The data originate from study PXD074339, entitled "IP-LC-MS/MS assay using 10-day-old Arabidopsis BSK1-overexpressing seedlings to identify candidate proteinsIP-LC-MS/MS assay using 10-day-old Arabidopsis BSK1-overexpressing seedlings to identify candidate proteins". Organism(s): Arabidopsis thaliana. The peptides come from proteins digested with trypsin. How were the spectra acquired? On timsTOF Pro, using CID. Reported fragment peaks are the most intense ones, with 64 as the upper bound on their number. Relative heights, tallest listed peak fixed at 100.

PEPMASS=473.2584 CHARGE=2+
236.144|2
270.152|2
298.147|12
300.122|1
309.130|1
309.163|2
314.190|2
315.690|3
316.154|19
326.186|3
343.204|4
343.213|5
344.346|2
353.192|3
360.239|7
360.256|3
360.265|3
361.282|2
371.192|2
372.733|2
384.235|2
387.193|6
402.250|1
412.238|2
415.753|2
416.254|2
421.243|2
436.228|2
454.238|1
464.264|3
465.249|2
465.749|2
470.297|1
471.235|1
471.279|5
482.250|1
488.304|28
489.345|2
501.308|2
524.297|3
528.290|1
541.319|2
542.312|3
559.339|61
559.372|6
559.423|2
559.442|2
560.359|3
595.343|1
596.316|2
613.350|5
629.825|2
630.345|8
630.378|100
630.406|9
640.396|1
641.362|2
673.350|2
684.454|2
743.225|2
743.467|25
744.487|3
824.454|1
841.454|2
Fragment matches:
- 360.239: y3 +GKR
- 488.304: y4 +Q
- 559.339: y5 +A
- 630.378: y6 +A
- 315.690: y6 2+
- 743.467: y7 +L
- 415.753: y8 2+ +S
- 316.154: b3 +DSL
- 387.193: b4 +A
- 343.213: y3-NH3
- 471.279: y4-NH3
- 236.144: y4-NH3 2+
- 542.312: y5-NH3
- 613.350: y6-NH3
- 298.147: b3-H2O
- 464.264: parent-H2O 2+
- 343.204: internal SLAA
First choice: DSLAAQGKR
Match confidence: 0.99
Explained intensity: 73%; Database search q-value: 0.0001; Measured neutral mass: 944.502 Da; Stretches of unproven order: G7-R9